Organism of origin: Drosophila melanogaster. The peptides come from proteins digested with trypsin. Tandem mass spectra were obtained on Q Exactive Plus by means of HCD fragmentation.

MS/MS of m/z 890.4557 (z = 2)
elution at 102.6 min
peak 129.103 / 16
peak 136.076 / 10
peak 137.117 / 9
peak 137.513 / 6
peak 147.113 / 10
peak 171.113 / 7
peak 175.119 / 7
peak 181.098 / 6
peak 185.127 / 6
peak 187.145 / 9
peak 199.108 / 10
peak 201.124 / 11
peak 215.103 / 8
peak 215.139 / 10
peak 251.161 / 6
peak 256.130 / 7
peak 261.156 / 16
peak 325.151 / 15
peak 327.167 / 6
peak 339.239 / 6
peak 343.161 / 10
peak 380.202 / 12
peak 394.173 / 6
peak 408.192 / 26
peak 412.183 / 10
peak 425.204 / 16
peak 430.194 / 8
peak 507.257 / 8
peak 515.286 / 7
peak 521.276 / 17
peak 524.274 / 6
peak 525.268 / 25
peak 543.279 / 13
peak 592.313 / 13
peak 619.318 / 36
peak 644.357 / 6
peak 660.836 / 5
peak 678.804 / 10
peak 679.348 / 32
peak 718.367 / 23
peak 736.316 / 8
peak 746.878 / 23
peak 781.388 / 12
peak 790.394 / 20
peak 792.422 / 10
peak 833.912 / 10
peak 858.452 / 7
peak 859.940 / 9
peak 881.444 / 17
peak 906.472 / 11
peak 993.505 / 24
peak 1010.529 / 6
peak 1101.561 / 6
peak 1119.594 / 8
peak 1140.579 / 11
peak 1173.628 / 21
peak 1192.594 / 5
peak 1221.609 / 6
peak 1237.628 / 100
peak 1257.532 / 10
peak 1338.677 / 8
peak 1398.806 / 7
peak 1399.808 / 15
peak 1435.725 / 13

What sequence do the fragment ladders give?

For precursor m/z 890.4557 and charge 2+: neutral mass 1778.897 Da.

Stepping through the y ions from the C-terminus, beginning from water plus a proton (19.018):
y1 147.113: +128.095 = K
y2 261.156: +114.043 = N
y3 408.192: +147.036 = M(+15.99)
y4 521.276: +113.084 = L/I
y5 592.313: +71.037 = A
y6 679.348: +87.035 = S
y7 792.422: +113.074 = L/I
y8 906.472: +114.050 = N
y9 993.505: +87.033 = S
y10 1140.579: +147.074 = F
y11 1237.628: +97.049 = P
y12 1338.677: +101.049 = T
y13 1435.725: +97.048 = P
The gap from the last y ion to the whole peptide (MH+) is 344.18, which corresponds to an unassigned stretch

b series (read from the N-terminus; start 1.007, a proton):
b2 201.124: +200.117 = a gap consistent with L/I + S, or T + V
b? 543.279: +342.155 = an unassigned stretch
b? 1101.561: +558.282 = an unassigned stretch

Given the precursor mass, the b ion at 201.124 and the y ion at 1435.725 break bonds that are 144.06 apart: a gap consistent with G + S

Reading, N- to C-terminus: [gap 200.117][gap 144.06]PTPFSNLSALM(ox)NK (unresolved stretches are given as masses). Each L may be isoleucine.

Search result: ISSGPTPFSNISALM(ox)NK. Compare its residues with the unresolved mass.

- IS: calculated 200.116, observed 200.117
- SG: calculated 144.053, observed 144.06
The whole peptide comes to 1778.887 Da, against 1778.897 measured.

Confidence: firm
Assignments: 1237.63: y11; 619.32: y11++; 679.35: y6; 408.19: y3; 525.27: b6-H2O; 993.51: y9; 718.37: y13++; 746.88: y14++; 1173.63: y11-CH4SO; 790.39: y15++; 521.28: y4; 881.44: parent-H2O++; 129.10: y1-H2O; 261.16: y2; 592.31: y5; 543.28: b6; 1435.73: y13; 781.39: y15-H2O++; 201.12: b2; 906.47: y8; 1140.58: y10; 833.91: y16++; 343.16: internal SGPT; 792.42: y7; 147.11: y1; 199.11: internal PT; 1338.68: y12; 171.11: internal PT-CO; 256.13: internal GPT; 515.29: a6; 858.45: parent-CH4SO++; 185.13: internal AL; 181.10: internal PT-H2O; 1101.56: b11; 327.17: b4-H2O; 660.84: y12-H2O++